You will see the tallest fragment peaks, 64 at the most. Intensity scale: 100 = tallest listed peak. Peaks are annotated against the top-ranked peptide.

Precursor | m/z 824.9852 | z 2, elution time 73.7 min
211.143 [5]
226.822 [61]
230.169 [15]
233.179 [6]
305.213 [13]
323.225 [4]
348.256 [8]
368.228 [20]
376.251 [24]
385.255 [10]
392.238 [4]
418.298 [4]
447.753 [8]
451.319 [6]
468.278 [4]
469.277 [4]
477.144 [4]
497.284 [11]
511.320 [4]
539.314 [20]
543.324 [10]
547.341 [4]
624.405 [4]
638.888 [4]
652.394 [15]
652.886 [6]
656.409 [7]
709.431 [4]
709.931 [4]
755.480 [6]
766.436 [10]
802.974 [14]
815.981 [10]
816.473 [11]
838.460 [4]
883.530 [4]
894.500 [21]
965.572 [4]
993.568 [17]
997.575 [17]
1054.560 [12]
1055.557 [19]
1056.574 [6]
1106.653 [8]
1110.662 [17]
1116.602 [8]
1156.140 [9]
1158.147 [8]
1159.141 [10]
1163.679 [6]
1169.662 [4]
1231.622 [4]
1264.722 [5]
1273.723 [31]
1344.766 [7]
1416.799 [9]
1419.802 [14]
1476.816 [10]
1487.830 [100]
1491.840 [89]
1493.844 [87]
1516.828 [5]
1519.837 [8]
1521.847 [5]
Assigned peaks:
y3	385.26
y5	543.32
y6	656.41
y7	755.48
y8	883.53
y9	997.58
y10	1110.66
y11	1273.72
b1	376.25
b2	539.31
b3	652.39
b4	766.44
b5	894.50
b6	993.57
b7	1106.65
b8	1163.68
b9	1264.72
y3-17	368.23
y4-17	469.28
a1	348.26
a2	511.32
a3	624.41
a6	965.57
prec-18^2	815.98
prec-17^2	816.47
tag ion	305.21
Match: [+304.2071]-AYLNQVIGTPIR [very high, 99%]
Modifications: a TMTpro tag on the N-terminus
Monoisotopic mass: 1647.9633 Da
Precursor error: -4.5 ppm
Matched intensity: 34%
Bonds covered: 9 of 11

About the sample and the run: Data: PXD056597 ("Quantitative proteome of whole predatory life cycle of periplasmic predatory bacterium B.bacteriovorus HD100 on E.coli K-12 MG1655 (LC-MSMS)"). Organism: Bdellovibrio bacteriovorus HD100. Proteolysis was carried out with trypsin. What were the spectra measured on? Orbitrap Fusion Lumos.